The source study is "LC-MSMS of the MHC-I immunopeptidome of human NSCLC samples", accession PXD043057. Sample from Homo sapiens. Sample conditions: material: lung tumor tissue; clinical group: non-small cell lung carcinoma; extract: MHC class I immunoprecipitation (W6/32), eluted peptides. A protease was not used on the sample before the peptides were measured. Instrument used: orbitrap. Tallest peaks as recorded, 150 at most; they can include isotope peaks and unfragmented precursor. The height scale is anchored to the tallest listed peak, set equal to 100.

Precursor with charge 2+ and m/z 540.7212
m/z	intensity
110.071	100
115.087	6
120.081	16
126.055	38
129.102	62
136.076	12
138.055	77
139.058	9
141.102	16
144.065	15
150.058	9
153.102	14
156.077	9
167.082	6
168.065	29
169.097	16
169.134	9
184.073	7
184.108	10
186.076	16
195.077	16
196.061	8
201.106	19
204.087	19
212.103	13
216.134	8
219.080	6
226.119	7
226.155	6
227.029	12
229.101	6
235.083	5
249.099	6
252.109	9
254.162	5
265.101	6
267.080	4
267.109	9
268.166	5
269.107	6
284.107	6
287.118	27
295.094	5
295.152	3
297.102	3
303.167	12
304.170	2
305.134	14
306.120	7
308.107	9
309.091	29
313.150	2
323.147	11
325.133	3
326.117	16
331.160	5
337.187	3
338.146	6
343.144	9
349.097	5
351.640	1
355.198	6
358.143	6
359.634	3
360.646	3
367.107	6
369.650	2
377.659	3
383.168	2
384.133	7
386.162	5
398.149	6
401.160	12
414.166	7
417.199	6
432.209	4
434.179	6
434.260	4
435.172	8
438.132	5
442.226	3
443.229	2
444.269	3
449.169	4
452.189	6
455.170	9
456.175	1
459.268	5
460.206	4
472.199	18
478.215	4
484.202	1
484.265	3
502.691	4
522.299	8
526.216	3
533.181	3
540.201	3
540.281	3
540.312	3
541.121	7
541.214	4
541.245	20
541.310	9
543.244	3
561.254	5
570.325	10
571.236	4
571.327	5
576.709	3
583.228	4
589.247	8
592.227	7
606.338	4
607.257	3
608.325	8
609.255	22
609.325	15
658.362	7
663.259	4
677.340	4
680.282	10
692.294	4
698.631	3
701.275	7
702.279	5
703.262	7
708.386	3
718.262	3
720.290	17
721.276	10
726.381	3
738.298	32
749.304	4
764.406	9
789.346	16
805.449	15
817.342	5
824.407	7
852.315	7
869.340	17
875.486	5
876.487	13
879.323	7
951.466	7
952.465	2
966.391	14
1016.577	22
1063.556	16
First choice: NPMEHANHM
Confidence: very strong
Mods: none; Chemical formula: C43H65N15O14S2; Calculated mass: 1079.4277 Da; Intensity explained: 30%; Cleavages seen: 8 of 8; Protein: Calsyntenin-1 (CLSTN1, O94985); Residues: 817-825; Taxon: Homo sapiens; Measured neutral mass: 1079.428 Da
Peaks accounted for:
m/z 150.058: y1
m/z 287.118: y2
m/z 401.160: y3
m/z 472.199: y4
m/z 305.134: y5++
m/z 738.298: y6
m/z 369.650: y6++
m/z 869.340: y7
m/z 435.172: y7++
m/z 966.391: y8
m/z 212.103: b2
m/z 343.144: b3
m/z 680.282: b6
m/z 269.107: y2-H2O
m/z 384.133: y3-NH3
m/z 455.170: y4-NH3
m/z 720.290: y6-H2O
m/z 721.276: y6-NH3
m/z 360.646: y6-H2O++
m/z 852.315: y7-NH3
m/z 195.077: b2-NH3
m/z 325.133: b3-H2O
m/z 326.117: b3-NH3
m/z 663.259: b6-NH3
m/z 184.108: a2
m/z 323.147: internal-HAN
m/z 338.146: internal-EHA
m/z 358.143: internal-PME
m/z 398.149: internal-MEH
m/z 452.189: internal-EHAN
m/z 460.206: internal-HANH
m/z 110.071: imm(H)
m/z 456.175: y4-NH3 isotope